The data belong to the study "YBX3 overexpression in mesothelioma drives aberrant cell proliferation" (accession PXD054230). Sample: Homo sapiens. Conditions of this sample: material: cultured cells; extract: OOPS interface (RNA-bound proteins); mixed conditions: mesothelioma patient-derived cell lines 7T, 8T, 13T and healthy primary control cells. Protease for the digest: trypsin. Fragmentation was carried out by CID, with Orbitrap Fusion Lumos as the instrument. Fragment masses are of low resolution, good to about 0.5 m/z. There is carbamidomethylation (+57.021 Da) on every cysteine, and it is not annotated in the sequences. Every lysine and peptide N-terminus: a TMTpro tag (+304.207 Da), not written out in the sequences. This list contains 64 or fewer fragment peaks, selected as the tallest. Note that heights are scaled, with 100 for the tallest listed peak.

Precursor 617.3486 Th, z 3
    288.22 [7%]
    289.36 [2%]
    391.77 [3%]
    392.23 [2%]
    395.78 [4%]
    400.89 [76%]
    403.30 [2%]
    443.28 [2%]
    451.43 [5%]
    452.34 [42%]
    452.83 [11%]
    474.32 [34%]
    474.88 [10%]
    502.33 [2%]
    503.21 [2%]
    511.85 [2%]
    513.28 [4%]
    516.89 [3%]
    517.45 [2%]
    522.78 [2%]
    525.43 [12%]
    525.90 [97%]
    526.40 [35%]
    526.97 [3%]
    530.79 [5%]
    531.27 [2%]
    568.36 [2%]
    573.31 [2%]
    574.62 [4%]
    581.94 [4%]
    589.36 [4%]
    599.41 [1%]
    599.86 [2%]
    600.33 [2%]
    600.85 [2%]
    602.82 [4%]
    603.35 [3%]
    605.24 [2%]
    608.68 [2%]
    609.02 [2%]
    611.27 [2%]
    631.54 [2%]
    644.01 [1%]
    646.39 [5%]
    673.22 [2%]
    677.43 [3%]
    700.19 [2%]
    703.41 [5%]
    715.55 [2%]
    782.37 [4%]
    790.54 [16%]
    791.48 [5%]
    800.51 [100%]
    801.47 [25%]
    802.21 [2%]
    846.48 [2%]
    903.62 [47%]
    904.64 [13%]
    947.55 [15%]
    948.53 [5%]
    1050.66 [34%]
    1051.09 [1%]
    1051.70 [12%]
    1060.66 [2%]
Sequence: SIN[Deamidated]GILFPGGSVDLR
Conf.: 95%
Calculated mass: 1849.0270 Da; Mass error: -1.6 ppm; Bonds covered: 9 of 14; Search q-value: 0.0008; Protein match: Gamma-glutamyl hydrolase (GGH, Q92820); Order taken from the database: S1-G4, S11-V12, L14-R15
Ions assigned: 288.22 is y2 +LR, 403.30 is y3 +D, 589.36 is y5 +SV, 646.39 is y6 +G, 703.41 is y7 +G, 800.51 is y8 +P, 400.89 is y8^2, 947.55 is y9 +F, 474.32 is y9^2, 1060.66 is y10 +L, 530.79 is y10^2, 677.43 is b4, 790.54 is b5 +I, 903.62 is b6 +L, 452.34 is b6^2, 1050.66 is b7 +F, 525.90 is b7^2, 391.77 is y8-H2O^2, 516.89 is b7-H2O^2, 715.55 is b12-H2O^2, 791.48 is b5 iso1, 801.47 is y8 iso1, 904.64 is b6 iso1, 948.53 is y9 iso1